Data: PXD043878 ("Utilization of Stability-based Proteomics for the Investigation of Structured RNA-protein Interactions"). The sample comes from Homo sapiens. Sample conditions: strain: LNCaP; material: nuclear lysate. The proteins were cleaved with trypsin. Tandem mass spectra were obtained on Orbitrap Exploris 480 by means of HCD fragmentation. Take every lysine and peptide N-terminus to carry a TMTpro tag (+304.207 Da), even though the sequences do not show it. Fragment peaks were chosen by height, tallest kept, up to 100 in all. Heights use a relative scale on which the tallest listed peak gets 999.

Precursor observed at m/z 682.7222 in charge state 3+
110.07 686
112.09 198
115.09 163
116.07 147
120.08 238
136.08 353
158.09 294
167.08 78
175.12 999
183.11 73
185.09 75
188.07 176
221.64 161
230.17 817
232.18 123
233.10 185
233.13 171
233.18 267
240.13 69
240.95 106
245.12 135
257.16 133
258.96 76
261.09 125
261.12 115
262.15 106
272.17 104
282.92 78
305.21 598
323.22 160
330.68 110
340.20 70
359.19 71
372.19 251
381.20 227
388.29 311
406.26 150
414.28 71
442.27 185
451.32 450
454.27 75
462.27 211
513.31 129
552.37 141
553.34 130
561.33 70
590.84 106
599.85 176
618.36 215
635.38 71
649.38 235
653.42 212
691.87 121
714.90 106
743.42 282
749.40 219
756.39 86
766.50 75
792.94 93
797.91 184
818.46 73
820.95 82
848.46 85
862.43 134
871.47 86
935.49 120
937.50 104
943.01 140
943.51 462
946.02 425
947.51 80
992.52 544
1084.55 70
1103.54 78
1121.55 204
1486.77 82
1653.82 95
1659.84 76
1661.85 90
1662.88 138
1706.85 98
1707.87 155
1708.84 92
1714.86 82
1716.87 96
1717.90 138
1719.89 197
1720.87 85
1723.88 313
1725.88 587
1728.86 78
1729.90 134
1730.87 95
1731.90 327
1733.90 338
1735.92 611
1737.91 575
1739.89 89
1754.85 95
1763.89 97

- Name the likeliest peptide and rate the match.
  {"TSKEGSVMGVTVSR": "almost certain, 99%"}

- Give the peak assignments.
  112.09: imm(R-17)
158.09: y1-17
175.12: y1
245.12: y2-17
262.15: y2
272.17: y5-18^2+
305.21: intact tag
406.26: b1
462.27: y4
561.33: y5
590.84: b6-18^2+
599.85: b6^2+
618.36: y6
649.38: b7^2+
714.90: b8^2+
743.42: b9^2+
749.40: y7
792.94: b10^2+
820.95: y13^2+
848.46: y8
935.49: y9
992.52: y10
1103.54: y11-18
1121.55: y11

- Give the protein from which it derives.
  Disco-interacting protein 2 homolog B (DIP2B, Q9P265), residues 520 to 533.

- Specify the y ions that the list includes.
  y1, y2, y4, y5, y6, y7, y8, y9, y10, y11 and y13.

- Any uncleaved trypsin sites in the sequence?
  Yes: after K3 (1 in all).

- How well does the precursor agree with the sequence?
  We calculate m/z 682.7218, so the error is +0.6 ppm.